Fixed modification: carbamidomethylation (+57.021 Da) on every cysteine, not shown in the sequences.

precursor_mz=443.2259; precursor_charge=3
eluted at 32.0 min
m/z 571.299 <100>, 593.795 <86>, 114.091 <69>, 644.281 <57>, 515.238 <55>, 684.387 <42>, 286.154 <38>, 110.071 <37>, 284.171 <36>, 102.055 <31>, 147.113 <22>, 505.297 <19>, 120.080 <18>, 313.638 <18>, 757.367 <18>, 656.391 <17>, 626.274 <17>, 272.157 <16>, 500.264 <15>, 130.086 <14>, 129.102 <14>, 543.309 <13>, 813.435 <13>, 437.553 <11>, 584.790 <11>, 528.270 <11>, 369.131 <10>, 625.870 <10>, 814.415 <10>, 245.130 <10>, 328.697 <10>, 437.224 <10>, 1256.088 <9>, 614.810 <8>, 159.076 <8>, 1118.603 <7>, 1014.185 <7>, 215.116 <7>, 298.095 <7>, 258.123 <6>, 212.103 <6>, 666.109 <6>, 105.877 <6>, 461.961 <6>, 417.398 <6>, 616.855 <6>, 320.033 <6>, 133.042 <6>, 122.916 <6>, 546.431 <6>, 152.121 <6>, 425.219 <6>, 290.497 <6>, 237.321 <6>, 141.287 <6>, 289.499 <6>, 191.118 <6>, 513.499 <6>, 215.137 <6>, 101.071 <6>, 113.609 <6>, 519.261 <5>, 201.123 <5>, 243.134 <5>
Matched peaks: y1 +K (147.113); y2 +H (284.171); y4 +AC (515.238); y4++ (258.123); y5 +E (644.281); y6 +L (757.367); y9++ +RAA (528.270); y10++ +M (593.795); b3++ +[Acetyl]-VMR (215.116); b4 +A (500.264); b5 +A (571.299); b5++ (286.154); b6 +L (684.387); b7 +E (813.435); y1-H2O (129.102); y1-NH3 (130.086); y5-H2O (626.274); y5-H2O++ (313.638); y9-H2O++ (519.261); y10-H2O++ (584.790); a1 (114.091); a2 (245.130); a5 (543.309); a6 (656.391); precursor-H2O+++ (437.224); precursor-NH3+++ (437.553); internal-LE-CO (215.137); internal-LE (243.134); internal-CH (298.095); internal-ACH (369.131); imm E (102.055); imm H (110.071); imm C(cam) (133.042)
ID: [Acetyl]-VMRAALEACHK (confident)
Theoretical neutral mass: 1326.6537 Da
Precursor error: +1.7 ppm
Intensity explained: 77%
Bond coverage: 9 of 10
Protein: Alcohol dehydrogenase class-3 (ADH5, P11766)
Residues: 274-284
Taxon: Homo sapiens

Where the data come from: Biological source: Homo sapiens. Enzyme: trypsin. The fragments were produced by HCD.